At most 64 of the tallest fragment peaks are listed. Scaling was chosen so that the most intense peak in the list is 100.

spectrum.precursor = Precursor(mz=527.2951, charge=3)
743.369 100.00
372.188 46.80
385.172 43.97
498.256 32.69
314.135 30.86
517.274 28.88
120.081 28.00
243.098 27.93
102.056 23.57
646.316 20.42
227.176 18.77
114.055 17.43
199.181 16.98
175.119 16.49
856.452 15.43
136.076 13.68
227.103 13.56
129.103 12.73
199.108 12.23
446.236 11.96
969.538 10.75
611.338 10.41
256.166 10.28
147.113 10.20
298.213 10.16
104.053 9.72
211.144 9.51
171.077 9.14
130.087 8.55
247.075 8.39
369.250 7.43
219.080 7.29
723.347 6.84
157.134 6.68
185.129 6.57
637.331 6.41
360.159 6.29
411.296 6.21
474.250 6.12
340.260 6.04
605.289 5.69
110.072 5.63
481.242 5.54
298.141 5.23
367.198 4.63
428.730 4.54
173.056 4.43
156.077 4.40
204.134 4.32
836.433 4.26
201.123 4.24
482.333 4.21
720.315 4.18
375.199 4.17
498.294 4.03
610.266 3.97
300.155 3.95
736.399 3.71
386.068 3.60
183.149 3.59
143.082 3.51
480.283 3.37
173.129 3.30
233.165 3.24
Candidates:
1. [Acetyl]-AEAALLLLPEAAAER (prob. 0.99)
Modifications: acetylation on the N-terminus; Taxon: Homo sapiens
Ions assigned:
102.056 immonium E
114.055 b1
143.082 internal AA
175.119 y1
183.149 internal LP-CO
199.108 internal PE-CO
199.181 internal LL-CO
211.144 internal LP
227.103 internal PE
227.176 internal LL
243.098 b2
256.166 internal AAL
298.141 internal PEA
298.213 internal ALL
314.135 b3
340.260 internal LLL
369.250 internal AALL
372.188 y7 2+
375.199 y3
385.172 b4
411.296 internal ALLL
428.730 y8 2+
446.236 y4
498.256 b5
517.274 y5
611.338 b6
646.316 y6
743.369 y7
856.452 y8
969.538 y9
Another precursor seems to contribute: ALDFPGFLDMMAPR, 3+, precursor 527.59. Ions: b2 185.129, b3 300.155, y4 474.250, y5 605.289, y6 720.315

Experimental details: The biological source of the sample is Homo sapiens. Sample conditions: material: bladder tissue; method: LC-MS/MS, Q Exactive HF. Digestion was done with trypsin. Acquired with HCD fragmentation.